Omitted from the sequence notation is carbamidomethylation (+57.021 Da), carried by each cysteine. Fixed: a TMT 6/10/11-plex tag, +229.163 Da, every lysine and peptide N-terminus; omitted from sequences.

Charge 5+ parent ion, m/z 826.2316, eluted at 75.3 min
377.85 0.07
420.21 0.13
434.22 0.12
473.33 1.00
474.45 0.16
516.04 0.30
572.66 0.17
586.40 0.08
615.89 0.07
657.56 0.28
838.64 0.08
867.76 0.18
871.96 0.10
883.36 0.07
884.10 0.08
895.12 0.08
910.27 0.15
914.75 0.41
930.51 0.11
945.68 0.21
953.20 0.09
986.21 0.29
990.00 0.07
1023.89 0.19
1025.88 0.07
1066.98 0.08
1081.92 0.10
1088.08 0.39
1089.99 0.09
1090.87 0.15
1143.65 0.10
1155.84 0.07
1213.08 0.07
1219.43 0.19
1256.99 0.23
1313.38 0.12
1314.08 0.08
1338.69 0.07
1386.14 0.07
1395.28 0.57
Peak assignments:
b5²⁺	377.85
b6²⁺	434.22
y2	473.33
y2 13C	474.45
b7²⁺	516.04
y3	586.40
b9²⁺	615.89
b14²⁺	838.64
b15²⁺	895.12
y6	930.51
b16²⁺	945.68
y17²⁺	1090.87
b8	1143.65
Peptide: VVDNPIYLSDMGAALTGAESHELQDVLEETNIPK
How sure: tentative
Other contenders: none in contention
Observed mass: 4126.122 Da

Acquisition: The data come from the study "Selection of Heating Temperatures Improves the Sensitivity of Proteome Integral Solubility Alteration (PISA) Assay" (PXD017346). The sample is from Homo sapiens. Sample details: material: cell line lysate. Proteolysis was carried out with trypsin. Instrument: Orbitrap Fusion (fragmentation by CID). Fragment masses are of low resolution, good to about 0.5 m/z.